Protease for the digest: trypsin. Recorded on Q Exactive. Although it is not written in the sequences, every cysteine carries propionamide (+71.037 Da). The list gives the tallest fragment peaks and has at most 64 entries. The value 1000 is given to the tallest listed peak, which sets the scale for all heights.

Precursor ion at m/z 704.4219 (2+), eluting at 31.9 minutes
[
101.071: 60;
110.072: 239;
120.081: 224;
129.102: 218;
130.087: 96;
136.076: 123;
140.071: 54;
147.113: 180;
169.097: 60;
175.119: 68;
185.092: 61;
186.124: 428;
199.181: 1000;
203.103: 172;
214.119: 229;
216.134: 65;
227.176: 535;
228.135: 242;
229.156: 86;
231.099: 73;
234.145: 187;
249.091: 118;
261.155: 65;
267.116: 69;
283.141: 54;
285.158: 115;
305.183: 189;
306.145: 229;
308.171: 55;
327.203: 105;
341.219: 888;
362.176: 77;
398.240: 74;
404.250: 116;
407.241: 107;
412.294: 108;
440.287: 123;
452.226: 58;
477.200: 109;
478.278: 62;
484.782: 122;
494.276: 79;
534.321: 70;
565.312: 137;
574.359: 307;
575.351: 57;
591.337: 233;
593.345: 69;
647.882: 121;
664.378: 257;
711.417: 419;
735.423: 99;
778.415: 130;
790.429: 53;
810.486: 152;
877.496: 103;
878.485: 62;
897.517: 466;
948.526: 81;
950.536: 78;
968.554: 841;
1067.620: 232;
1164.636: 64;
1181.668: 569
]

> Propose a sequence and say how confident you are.
IINVASVHGLVASK
Match confidence: very high

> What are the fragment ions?
110.072 [Imm-H] | 129.102 [y1-H2O] | 130.087 [y1-NH3] | 147.113 [y1] | 186.124 [internal-NV-CO] | 199.181 [a2] | 214.119 [internal-NV] | 216.134 [y2-H2O] | 227.176 [b2] | 228.135 [internal-IN] | 234.145 [y2] | 285.158 [internal-NVA] | 305.183 [y3] | 308.171 [internal-HGL] | 327.203 [internal-INV] | 341.219 [b3] | 398.240 [internal-INVA] | 404.250 [y4] | 407.241 [internal-VHGL] | 412.294 [a4] | 440.287 [b4] | 484.782 [y10 2+] | 534.321 [y11 2+] | 574.359 [y6] | 591.337 [y12 2+] | 647.882 [y13 2+] | 711.417 [y7] | 810.486 [y8] | 897.517 [y9] | 950.536 [y10-H2O] | 968.554 [y10] | 1067.620 [y11] | 1164.636 [y12-NH3] | 1181.668 [y12]